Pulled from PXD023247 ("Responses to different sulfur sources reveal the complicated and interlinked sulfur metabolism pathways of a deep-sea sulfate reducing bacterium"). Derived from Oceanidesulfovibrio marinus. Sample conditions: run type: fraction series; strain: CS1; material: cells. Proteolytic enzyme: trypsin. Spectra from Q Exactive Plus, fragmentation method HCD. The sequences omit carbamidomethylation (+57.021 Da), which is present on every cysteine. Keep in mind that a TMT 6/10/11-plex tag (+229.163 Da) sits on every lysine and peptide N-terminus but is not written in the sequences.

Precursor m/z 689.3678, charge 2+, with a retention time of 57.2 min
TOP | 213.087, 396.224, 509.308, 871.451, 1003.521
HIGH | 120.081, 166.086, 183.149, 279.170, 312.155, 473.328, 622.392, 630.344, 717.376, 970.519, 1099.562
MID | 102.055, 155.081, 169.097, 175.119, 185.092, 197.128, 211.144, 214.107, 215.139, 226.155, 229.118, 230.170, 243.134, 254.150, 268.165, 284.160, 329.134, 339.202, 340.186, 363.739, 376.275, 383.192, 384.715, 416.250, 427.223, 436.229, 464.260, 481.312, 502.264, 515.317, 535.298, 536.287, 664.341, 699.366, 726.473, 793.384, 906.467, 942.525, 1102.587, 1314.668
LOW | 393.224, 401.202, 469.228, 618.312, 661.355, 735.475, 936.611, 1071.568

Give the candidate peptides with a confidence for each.
WVDSPGVELF, 99%

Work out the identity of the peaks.
102.055 imm E, 120.081 imm F, 166.086 y(1), 230.170 cleaved tag, 254.150 internal-PGV, 279.170 y(2), 383.192 internal-PGVE, 416.250 b(1), 515.317 b(2), 630.344 b(3), 661.355 y(6), 699.366 b(4)-H2O, 717.376 b(4), 871.451 b(6), 942.525 a(7), 970.519 b(7), 1071.568 a(8), 1099.562 b(8)

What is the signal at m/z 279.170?
The identity of the m/z 279.170 peak is y(2): the last 2 residues (LF), charge 1+.

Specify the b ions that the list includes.
b1, b2, b3, b4, b6, b7 and b8.